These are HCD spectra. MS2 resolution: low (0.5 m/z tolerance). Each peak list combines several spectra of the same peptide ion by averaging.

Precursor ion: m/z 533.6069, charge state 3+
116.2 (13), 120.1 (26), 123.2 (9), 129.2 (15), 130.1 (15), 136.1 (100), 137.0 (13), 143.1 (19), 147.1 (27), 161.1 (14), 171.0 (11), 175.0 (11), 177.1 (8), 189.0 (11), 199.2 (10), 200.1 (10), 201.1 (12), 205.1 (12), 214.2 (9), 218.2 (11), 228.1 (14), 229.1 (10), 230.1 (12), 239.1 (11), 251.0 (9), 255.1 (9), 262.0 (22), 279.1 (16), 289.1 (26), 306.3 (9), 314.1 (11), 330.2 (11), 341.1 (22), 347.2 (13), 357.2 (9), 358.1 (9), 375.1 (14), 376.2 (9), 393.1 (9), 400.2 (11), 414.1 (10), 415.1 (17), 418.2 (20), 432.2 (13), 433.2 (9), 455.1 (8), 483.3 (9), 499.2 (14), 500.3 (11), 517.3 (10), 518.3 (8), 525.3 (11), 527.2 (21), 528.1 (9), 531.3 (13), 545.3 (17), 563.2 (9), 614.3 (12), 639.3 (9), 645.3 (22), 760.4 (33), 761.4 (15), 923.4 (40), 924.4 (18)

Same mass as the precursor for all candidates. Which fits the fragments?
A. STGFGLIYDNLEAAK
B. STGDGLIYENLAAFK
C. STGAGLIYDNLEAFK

A - STGFGLIYDNLEAAK.

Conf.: confident
Fragment ions: 120.1 -> imm F, 136.1 -> imm Y, 147.1 -> y1, 161.1 -> a2, 171.0 -> b2-H2O, 189.0 -> b2, 201.1 -> y2-NH3, 218.2 -> y2, 228.1 -> b3-H2O, 289.1 -> y3, 393.1 -> b4, 400.2 -> y4-H2O, 418.2 -> y4, 432.2 -> b5-H2O, 531.3 -> y5, 545.3 -> b6-H2O, 563.2 -> b6, 645.3 -> y6, 760.4 -> y7, 761.4 -> y7 M+1, 923.4 -> y8, 924.4 -> y8 M+1